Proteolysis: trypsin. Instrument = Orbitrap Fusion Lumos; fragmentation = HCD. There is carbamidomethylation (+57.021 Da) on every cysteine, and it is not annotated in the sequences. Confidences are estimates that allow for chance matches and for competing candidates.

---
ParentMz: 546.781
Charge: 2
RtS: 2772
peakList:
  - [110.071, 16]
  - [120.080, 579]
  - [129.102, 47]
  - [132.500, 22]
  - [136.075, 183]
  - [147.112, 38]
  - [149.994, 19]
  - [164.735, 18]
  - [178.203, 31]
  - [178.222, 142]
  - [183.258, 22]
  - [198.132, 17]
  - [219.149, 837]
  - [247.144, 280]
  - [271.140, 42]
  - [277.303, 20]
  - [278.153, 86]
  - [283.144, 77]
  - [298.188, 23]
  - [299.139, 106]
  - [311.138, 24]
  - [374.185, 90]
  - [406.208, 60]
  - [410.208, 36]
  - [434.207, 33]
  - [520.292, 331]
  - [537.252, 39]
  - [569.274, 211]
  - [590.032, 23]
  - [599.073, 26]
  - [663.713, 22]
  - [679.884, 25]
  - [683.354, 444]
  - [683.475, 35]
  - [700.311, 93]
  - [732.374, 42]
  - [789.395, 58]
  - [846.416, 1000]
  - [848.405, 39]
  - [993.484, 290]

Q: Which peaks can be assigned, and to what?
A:
147.112,y1
278.153,y2
520.292,y3
683.354,y4
846.416,y5
993.484,y6
247.144,b2
410.208,b3
129.102,y1-18
219.149,a2
283.144,int(FY-28)
311.138,int(FY)
374.185,int(K(+114.04)M)
406.208,int(YK(+114.04))
537.252,int(YK(+114.04)M)
569.274,int(YYK(+114.04))
700.311,int(YYK(+114.04)M)
120.080,imm F
136.075,imm Y

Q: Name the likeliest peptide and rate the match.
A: VFYYK(+114.04)MK, 0.99

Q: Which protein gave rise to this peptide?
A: 14-3-3 protein epsilon (YWHAE, P62258), residues 119 to 125.